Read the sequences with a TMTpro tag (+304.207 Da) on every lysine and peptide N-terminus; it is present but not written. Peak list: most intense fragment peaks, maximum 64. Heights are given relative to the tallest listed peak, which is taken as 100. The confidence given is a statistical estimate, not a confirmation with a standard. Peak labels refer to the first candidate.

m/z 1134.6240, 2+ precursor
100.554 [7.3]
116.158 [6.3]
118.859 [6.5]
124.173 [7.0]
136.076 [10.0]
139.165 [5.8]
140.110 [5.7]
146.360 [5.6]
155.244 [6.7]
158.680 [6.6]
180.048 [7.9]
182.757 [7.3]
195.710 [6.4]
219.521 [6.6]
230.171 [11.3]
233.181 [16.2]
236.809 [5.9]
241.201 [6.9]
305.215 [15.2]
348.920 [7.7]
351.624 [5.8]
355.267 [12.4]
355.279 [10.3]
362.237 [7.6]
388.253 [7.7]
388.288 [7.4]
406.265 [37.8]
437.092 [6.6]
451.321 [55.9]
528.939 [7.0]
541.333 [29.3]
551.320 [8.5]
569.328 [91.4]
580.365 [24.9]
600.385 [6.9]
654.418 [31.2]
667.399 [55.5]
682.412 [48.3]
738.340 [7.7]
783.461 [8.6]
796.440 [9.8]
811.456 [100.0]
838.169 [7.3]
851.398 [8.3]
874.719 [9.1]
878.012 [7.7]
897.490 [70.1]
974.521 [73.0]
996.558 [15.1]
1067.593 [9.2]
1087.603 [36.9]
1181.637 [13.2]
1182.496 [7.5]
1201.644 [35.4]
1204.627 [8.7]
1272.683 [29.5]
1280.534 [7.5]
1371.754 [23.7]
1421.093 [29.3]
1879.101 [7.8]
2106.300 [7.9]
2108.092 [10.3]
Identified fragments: 136.076: imm(Y), 305.215: tag ion, 406.265: b1, 451.321: y1, 541.333: a2, 551.320: b2-H2O, 569.328: b2, 580.365: y2, 654.418: a3, 667.399: y3, 682.412: b3, 783.461: a4, 796.440: y4, 811.456: b4, 897.490: y5, 974.521: b5, 996.558: y6, 1067.593: y7, 1087.603: b6, 1181.637: y8, 1201.644: b7, 1272.683: b8, 1371.754: b9
Proposed peptide: TYIEYLNAVTESEK
Confidence: near certain
Modifications: only the fixed ones | Molecular formula: C90[13C]14H164N18[15N]4O33 | Theoretical neutral mass: 2267.2182 Da | Mass error: +6.7 ppm | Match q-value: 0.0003 | Protein: Agrin (Agrn, M0QWP1) | Organism: Mus musculus

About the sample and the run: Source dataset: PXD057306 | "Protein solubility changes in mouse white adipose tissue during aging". Sample from Mus musculus. The sample: run type: fraction series; material: white adipose tissue; fraction: basic pH reverse phase fraction 40. The protease used was trypsin. Note that the data were acquired on Q Exactive HF with HCD fragmentation.